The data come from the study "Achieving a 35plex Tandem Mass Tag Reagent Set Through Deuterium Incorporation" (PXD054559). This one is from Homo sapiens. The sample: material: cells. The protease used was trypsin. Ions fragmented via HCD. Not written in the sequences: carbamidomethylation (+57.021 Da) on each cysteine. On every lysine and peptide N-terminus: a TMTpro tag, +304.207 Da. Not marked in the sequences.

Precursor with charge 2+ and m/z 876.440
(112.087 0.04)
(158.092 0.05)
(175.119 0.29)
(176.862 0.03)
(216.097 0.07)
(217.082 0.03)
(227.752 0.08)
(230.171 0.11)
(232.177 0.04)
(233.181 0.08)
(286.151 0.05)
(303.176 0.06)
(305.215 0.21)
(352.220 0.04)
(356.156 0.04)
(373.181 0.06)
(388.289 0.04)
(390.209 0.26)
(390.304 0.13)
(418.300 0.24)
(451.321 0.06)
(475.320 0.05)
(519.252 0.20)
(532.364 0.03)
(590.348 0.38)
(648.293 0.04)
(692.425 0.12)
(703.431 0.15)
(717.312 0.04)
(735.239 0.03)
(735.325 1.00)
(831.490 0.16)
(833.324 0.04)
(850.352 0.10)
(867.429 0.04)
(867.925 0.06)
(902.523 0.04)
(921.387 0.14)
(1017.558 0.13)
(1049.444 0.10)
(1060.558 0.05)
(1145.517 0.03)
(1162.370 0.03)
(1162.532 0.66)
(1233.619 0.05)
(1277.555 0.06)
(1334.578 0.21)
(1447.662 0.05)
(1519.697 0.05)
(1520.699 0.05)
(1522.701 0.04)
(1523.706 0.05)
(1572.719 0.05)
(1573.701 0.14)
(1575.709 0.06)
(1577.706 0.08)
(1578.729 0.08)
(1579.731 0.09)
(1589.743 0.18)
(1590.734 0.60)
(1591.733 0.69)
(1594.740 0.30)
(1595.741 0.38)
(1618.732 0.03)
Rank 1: LGDLQADSEESQR, very strong, 99%
PTMs: only the fixed ones; Formula: C65[13C]7H119N19[15N]2O29; Theoretical neutral mass: 1750.8658 Da; Intensity explained: 58%; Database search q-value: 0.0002; From protein: Unconventional myosin-XVIIIa (MYO18A, Q92614); Location: 1411-1423
Peaks accounted for:
R-NH3 immonium: 112.087
y1-NH3: 158.092
y1: 175.119
int SQ: 216.097
int SE: 217.082
y2-NH3: 286.151
y2: 303.176
cleaved tag: 305.215
y3-NH3: 373.181
y3: 390.209
a1: 390.304
b1: 418.300
b2: 475.320
y4: 519.252
b3: 590.348
y5: 648.293
b4: 703.431
y6-H2O: 717.312
y6: 735.325
b5: 831.490
y7-NH3: 833.324
y7: 850.352
parent-H2O^2: 867.429
parent-NH3^2: 867.925
b6: 902.523
y8: 921.387
b7: 1017.558
y9: 1049.444
y10-NH3: 1145.517
y10: 1162.532
b9: 1233.619
y11: 1277.555
y12: 1334.578